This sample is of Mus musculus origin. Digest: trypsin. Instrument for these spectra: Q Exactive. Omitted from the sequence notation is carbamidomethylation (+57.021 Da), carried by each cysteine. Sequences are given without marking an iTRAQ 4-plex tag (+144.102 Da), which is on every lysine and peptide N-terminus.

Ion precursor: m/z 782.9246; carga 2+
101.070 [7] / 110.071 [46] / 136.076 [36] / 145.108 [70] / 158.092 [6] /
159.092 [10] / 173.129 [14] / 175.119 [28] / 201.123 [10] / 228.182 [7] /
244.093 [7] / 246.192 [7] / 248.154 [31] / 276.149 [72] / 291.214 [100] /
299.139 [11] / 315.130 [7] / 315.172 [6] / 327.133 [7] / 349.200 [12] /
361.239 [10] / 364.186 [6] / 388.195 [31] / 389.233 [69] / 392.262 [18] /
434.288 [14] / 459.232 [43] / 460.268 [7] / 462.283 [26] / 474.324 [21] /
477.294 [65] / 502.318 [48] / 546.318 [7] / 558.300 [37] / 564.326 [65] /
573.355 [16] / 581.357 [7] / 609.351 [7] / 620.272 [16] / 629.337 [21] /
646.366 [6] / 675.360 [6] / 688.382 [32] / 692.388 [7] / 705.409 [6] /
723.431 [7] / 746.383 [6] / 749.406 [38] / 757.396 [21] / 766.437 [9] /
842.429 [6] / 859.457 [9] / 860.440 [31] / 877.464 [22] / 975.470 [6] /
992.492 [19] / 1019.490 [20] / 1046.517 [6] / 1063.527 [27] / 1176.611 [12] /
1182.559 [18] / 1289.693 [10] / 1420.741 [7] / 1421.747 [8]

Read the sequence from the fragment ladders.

Precursor record: m/z 782.9246 | charge 2+ | neutral mass 1563.835 Da.

y series read C-terminus first; origin at water plus a proton (19.018):
y1 291.214: +272.196 = K(+144.10)
y2 477.294: +186.080 = W
y3 564.326: +87.032 = S
y4 692.388: +128.062 = Q
y5 749.406: +57.018 = G
y6 877.464: +128.058 = Q
y7 992.492: +115.028 = D
y8 1063.527: +71.035 = A
y9 1176.611: +113.084 = L/I
y10 1289.693: +113.082 = L/I
Mass difference, last y ion to MH+: 275.15 = M with the terminal +144.10

Here is the b series, read from the N-terminus and starting from a proton (1.007):
b1 276.149: +275.142 = M with the terminal +144.10
b2 389.233: +113.084 = L/I
b3 502.318: +113.085 = L/I
b4 573.355: +71.037 = A
b5 688.382: +115.027 = D

The peptide comes out as MLLADQGQSWK, calculated mass 1563.832 Da. Telling L from I takes more than these masses.

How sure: 0.99
Ions assigned: 291.214 y1+, 477.294 y2+, 564.326 y3+, 692.388 y4+, 749.406 y5+, 877.464 y6+, 992.492 y7+, 1063.527 y8+, 1176.611 y9+, 1289.693 y10+, 276.149 b1+, 389.233 b2+, 502.318 b3+, 573.355 b4+, 688.382 b5+, 460.268 y2-NH3+, 546.318 y3-H2O+, 675.360 y4-NH3+, 859.457 y6-H2O+, 860.440 y6-NH3+, 975.470 y7-NH3+, 248.154 a1+, 361.239 a2+, 474.324 a3+, 244.093 internal DQ, 315.130 internal ADQ, 101.070 immonium Q, 159.092 immonium W, 145.108 whole tag